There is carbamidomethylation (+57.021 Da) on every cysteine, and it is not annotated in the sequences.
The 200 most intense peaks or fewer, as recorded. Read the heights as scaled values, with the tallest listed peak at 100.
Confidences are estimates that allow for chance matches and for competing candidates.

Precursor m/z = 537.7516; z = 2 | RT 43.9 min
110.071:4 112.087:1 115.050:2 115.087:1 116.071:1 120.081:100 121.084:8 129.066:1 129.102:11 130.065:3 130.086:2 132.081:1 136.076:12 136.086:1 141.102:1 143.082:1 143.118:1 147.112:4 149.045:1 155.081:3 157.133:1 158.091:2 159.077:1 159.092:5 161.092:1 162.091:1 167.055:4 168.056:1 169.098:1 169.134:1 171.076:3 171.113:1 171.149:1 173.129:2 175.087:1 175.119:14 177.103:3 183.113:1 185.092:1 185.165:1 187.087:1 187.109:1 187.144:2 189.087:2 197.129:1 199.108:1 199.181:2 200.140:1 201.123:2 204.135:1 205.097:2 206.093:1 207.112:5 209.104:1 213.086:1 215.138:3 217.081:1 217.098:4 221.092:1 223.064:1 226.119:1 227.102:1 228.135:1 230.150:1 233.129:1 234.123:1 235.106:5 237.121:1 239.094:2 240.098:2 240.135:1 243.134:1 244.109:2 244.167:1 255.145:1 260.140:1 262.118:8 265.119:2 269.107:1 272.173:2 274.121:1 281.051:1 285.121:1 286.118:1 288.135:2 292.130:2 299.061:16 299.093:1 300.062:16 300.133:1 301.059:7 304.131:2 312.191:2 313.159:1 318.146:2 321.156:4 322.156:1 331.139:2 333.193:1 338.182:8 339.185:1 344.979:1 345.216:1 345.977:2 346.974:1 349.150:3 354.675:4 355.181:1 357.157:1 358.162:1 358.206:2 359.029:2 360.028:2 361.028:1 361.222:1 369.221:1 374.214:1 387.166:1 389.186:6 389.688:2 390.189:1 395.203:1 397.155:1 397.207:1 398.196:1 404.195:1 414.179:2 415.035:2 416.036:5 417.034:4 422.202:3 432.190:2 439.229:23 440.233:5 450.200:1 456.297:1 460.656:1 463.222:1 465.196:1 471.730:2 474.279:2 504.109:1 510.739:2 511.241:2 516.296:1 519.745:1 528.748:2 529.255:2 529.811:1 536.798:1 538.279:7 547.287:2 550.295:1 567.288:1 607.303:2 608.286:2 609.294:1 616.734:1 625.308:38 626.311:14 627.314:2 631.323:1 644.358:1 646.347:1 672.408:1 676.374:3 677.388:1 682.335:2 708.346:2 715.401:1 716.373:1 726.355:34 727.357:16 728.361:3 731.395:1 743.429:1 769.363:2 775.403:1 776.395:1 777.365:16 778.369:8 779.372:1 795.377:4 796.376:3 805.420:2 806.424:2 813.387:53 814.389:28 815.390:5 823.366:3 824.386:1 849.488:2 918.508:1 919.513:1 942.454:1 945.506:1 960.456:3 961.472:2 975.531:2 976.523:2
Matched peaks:
m/z 175.119: y1
m/z 338.182: y2
m/z 439.229: y3
m/z 625.308: y4
m/z 313.159: y4 2+
m/z 726.355: y5
m/z 813.387: y6
m/z 960.456: y7
m/z 115.050: b2
m/z 262.118: b3
m/z 349.150: b4
m/z 450.200: b5
m/z 158.091: y1-NH3
m/z 321.156: y2-NH3
m/z 422.202: y3-NH3
m/z 607.303: y4-H2O
m/z 608.286: y4-NH3
m/z 708.346: y5-H2O
m/z 354.675: y5-H2O 2+
m/z 795.377: y6-H2O
m/z 398.196: y6-H2O 2+
m/z 942.454: y7-H2O
m/z 471.730: y7-H2O 2+
m/z 244.109: b3-H2O
m/z 331.139: b4-H2O
m/z 432.190: b5-H2O
m/z 234.123: a3
m/z 528.748: prec-H2O 2+
m/z 161.092: internal ST-CO
m/z 171.076: internal ST-H2O
m/z 177.103: internal GF-CO
m/z 189.087: internal ST
m/z 205.097: internal GF
m/z 207.112: internal FS-CO
m/z 217.098: internal FS-H2O
m/z 235.106: internal FS
m/z 237.121: internal TY-CO
m/z 260.140: internal TW-CO
m/z 265.119: internal TY
m/z 274.121: internal GFS-H2O
m/z 288.135: internal TW
m/z 292.130: internal GFS
m/z 112.087: imm R-NH3
m/z 120.081: imm F
m/z 136.076: imm Y
m/z 159.092: imm W
m/z 121.084: imm F 13C
m/z 322.156: y2-NH3 13C
m/z 339.185: y2 13C
m/z 355.181: y5-H2O 2+ 13C
m/z 440.233: y3 13C
m/z 609.294: y4-NH3 13C
m/z 626.311: y4 13C
m/z 627.314: y4 13C2
m/z 727.357: y5 13C
m/z 728.361: y5 13C2
m/z 796.376: y6-H2O 13C
m/z 814.389: y6 13C
m/z 815.390: y6 13C2
Top candidate: GGFSTWTYR 99%
Modified residues: none
Theoretical neutral mass: 1073.4930 Da
Precursor error: -4.1 ppm
Matched intensity: 64%
Backbone bonds with an ion: 7 of 8
Order taken from the database: none

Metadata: The sample was prepared from Homo sapiens. Peptides were fragmented with HCD.